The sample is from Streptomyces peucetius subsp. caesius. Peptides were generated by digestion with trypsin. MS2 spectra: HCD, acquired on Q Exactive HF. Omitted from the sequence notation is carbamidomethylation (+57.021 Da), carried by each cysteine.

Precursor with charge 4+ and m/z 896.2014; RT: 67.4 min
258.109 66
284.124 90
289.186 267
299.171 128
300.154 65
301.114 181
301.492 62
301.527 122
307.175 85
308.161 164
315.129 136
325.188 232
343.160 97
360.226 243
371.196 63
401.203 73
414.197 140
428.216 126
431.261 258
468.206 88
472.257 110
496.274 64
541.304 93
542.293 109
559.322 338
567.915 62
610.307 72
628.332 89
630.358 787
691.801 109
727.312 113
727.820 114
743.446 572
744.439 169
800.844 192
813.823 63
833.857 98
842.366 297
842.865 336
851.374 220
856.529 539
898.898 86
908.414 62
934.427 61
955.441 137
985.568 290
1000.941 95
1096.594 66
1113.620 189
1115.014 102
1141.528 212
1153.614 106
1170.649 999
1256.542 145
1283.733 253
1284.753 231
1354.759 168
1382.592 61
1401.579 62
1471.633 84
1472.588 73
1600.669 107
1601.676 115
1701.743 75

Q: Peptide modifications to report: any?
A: No, none to report.

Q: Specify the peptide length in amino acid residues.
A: 34 residues in total.

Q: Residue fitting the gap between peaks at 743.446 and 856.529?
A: The step is 113.083; leucine or isoleucine (L/I) has residue mass 113.084 and matches it.

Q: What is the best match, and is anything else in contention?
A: NPLFQSHMWDGSAETLADNLAIGQELLAQAAAAK
Match probability: 99%
Other contenders: none close

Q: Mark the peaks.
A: 258.109 is int QE; 289.186 is y3+; 299.171 is int NLA; 300.154 is int LAD; 301.114 is int ADN; 307.175 is b3-H2O+; 308.161 is b3-NH3+; 315.129 is int GQE; 325.188 is b3+; 343.160 is int DNL; 360.226 is y4+; 401.203 is int TLAD; 414.197 is int LADN; 428.216 is int IGQE; 431.261 is y5+; 472.257 is b4+; 542.293 is y6-NH3+; 559.322 is y6+; 630.358 is y7+; 691.801 is b12-H2O++; 727.312 is b13-H2O++; 727.820 is b13-NH3++; 743.446 is y8+; 800.844 is b14++; 842.366 is b15-H2O++; 842.865 is b15-NH3++; 851.374 is b15++; 856.529 is y9+; 898.898 is b16-H2O++; 934.427 is b17-H2O++; 955.441 is b8+; 985.568 is y10+; 1000.941 is b18++; 1096.594 is y11-NH3+; 1113.620 is y11+; 1141.528 is b9+; 1153.614 is y12-NH3+; 1170.649 is y12+; 1256.542 is b10+; 1283.733 is y13+; 1354.759 is y14+; 1382.592 is b12-H2O+; 1471.633 is b13+; 1600.669 is b14+; 1601.676 is b14+ isotope; 1701.743 is b15+

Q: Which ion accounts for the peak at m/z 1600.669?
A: m/z 1600.669 is b14+: the first 14 residues (NPLFQSHMWDGSAE), charge 1+.

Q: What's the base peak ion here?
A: For m/z 1170.649, the assignment is y12+: the last 12 residues (GQELLAQAAAAK), charge 1+.

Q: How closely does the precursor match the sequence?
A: Since the calculated m/z is 896.1978, the error works out to +4.0 ppm.